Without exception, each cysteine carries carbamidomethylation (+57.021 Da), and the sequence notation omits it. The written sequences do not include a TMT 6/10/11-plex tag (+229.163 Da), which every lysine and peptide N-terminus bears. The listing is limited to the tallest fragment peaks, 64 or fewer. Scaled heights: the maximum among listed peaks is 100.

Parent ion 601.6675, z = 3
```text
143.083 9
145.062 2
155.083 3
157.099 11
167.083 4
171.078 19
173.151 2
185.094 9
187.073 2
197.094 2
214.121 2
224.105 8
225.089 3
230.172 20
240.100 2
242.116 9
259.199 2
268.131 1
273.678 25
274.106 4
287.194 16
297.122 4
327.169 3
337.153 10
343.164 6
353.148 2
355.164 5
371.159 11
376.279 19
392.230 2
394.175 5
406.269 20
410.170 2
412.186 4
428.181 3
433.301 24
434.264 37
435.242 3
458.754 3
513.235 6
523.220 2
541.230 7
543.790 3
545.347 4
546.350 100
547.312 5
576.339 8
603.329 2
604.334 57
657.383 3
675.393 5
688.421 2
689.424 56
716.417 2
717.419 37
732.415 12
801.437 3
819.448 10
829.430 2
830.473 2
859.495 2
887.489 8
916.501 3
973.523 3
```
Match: GFP[+15.9949]GLP[+15.9949]GPSGEP[+15.9949]GK [very likely, 90%]
Elemental formula: C75[13C]8H129N17[15N]2O25
Theoretical neutral mass: 1801.9616 Da
Explained intensity: 90%
Cleavages seen: 13 of 13
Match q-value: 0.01
Order not fixed by the main ion series: none
Marked peaks: 143.08: P[+15.9949]G-CO internal, 145.06: SG internal, 155.08: GP internal, 157.10: PS-CO internal, 167.08: PS-H2O internal, 171.08: P[+15.9949]G internal, 185.09: PS internal, 187.07: GE internal, 224.11: GPS-H2O internal, 230.17: cleaved tag, 242.12: GPS internal, 259.20: a1, 268.13: P[+15.9949]GP internal, 273.68: y3 2+, 274.11: SGE internal, 287.19: b1, 355.16: P[+15.9949]GPS internal, 371.16: PSGE internal, 376.28: y1, 406.27: a2, 412.19: P[+15.9949]GPSG internal, 433.30: y2, 434.26: b2, 458.75: y7 2+, 541.23: P[+15.9949]GPSGE internal, 543.79: y9 2+, 546.35: y3, 547.31: b3, 576.34: a4, 604.33: b4, 657.38: y4-H2O, 675.39: y4, 689.42: a5, 717.42: b5, 732.42: y5, 801.44: y6-H2O, 819.45: y6, 830.47: b6, 859.50: a7, 887.49: b7, 916.50: y7, 973.52: y8

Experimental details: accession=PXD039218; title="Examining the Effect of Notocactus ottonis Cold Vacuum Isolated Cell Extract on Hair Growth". Skin proteins extracted, FASP trypsin digestion, TMT 10-plex labelling, basic pH reversed-phase stage-tip fractionation into 12 fractions, LC-MS/MS on Q Exactive. Digestion: trypsin. The mass spectrometer used was Q Exactive, with HCD as the fragmentation method.